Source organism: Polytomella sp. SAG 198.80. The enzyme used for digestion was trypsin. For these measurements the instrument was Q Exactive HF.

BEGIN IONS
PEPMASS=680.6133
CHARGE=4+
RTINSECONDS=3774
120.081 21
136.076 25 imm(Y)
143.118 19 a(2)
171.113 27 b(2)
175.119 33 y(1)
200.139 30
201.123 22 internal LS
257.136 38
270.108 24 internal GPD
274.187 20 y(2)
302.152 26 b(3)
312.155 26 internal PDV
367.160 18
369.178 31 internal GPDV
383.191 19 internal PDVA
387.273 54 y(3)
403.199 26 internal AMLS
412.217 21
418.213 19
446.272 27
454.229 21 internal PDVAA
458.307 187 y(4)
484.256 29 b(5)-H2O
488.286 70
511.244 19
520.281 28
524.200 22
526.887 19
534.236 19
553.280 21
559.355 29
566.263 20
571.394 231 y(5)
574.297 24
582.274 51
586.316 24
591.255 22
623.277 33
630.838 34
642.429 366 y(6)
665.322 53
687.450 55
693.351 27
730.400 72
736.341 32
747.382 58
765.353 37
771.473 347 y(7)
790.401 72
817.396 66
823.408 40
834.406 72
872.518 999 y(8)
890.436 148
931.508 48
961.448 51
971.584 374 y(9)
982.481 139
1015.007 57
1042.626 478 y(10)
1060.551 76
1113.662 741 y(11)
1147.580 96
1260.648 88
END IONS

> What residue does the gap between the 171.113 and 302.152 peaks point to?
A difference of 131.039 is observed; it matches methionine (M), residue mass 131.040.

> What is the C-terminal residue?
Arginine, symbol R.

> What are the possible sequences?
VAMLSYSTLGSGAGPDVAAVTEAIAIVR - almost certain, 99%